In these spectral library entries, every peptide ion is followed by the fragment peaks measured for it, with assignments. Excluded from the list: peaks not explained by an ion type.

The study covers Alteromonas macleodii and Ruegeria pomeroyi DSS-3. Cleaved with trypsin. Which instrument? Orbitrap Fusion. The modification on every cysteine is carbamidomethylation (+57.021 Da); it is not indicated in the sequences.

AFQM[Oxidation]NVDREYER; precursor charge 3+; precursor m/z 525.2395
	158.092 / 0.10 y1-NH3
	175.119 / 0.48 y1
	191.118 / 0.89 a2
	219.112 / 0.16 b2
	376.687 / 0.35 y5 2+
	425.200 / 0.07 y6-H2O 2+
	434.200 / 0.15 y6 2+
	467.224 / 0.13 y3
	483.736 / 0.09 y7 2+
	532.247 / 0.07 y8-NH3 2+
	540.757 / 0.34 y8 2+
	582.275 / 0.50 y9-CH4SO 2+
	596.268 / 0.07 y4
	614.274 / 0.26 y9 2+
	646.302 / 1.00 y10-CH4SO 2+
	669.296 / 0.07 y10-H2O 2+
	669.789 / 0.17 y10-NH3 2+
	678.303 / 0.32 y10 2+
	850.367 / 0.08 y6-NH3
Estimated confidence: very high, 99%